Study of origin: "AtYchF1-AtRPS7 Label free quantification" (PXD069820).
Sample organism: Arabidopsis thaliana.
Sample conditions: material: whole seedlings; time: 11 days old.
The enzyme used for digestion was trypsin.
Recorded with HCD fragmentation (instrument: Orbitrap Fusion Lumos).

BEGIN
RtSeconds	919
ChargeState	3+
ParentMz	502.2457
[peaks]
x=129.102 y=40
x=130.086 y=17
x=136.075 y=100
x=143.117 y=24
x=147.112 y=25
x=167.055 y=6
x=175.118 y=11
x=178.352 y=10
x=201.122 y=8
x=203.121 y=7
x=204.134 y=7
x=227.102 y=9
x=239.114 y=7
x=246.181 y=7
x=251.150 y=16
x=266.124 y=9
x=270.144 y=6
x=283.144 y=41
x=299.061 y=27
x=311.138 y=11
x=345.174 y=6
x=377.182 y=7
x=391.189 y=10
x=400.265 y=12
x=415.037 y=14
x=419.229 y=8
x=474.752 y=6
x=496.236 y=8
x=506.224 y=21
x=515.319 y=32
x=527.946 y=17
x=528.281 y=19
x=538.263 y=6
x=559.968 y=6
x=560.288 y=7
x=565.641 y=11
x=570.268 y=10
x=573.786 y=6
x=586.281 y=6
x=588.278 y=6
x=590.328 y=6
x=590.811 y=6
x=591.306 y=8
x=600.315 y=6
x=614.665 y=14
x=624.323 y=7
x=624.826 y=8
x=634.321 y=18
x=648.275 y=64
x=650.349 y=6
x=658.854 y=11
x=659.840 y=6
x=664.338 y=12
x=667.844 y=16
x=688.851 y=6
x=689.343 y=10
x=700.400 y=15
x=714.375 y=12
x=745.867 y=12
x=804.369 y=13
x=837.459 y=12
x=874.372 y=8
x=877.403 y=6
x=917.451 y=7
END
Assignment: HTYSVIDC(cam)EPKR, 99%
Bond coverage: 6 of 11; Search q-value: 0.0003; Neutral mass: 1503.715 Da
Explained peaks:
175.118,y1
400.265,y3
689.343,y5
345.174,y5 2+
804.369,y6
917.451,y7
239.114,b2
588.278,b5
570.268,b5-H2O
496.236,parent-H2O 3+
136.075,imm(Y)